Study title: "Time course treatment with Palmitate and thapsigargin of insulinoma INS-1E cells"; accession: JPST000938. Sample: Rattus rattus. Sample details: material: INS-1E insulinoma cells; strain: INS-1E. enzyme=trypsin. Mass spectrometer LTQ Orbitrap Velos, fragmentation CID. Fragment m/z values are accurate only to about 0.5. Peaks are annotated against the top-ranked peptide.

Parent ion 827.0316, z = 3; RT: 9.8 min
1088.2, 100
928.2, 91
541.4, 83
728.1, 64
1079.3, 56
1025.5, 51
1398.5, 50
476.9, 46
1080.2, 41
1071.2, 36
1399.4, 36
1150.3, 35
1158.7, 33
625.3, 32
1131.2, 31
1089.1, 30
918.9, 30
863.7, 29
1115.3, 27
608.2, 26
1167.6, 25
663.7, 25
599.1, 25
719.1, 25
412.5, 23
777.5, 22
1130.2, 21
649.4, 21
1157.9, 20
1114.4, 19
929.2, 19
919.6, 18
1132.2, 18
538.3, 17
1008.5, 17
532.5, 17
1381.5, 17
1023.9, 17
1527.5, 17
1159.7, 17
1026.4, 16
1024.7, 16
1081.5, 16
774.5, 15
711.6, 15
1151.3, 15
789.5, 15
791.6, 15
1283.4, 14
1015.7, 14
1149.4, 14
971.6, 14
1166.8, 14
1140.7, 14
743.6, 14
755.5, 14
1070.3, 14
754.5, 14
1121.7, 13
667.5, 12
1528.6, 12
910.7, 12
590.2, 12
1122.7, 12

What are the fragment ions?
412.5 (y4^2), 476.9 (y5^2), 538.3 (y2), 541.4 (y6^2), 599.1 (y7^2 or b15-18^3), 608.2 (b6-17), 625.3 (b6), 649.4 (y3-18), 667.5 (y3), 728.1 (y9^2), 743.6 (y16^3), 754.5 (b7), 755.5 (b13-18^2), 863.7 (y11^2), 928.2 (y12^2), 971.6 (b16^2), 1025.5 (b9), 1026.4 (b9 13C), 1071.2 (y15^2), 1081.5 (y6), 1114.4 (y16^2), 1283.4 (b11), 1398.5 (b12), 1399.4 (b12 13C), 1527.5 (b13), 1528.6 (b13 13C)

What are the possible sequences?
  NHSGNDERDEEDEERESK(+304.21), probability 99%

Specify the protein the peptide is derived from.
PHD finger protein 6 (Phf6, A6KUK6, Rattus norvegicus), residues 328 to 345.

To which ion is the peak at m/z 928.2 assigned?
The identity of the m/z 928.2 peak is y12^2: the last 12 residues (ERDEEDEERESK), charge 2+.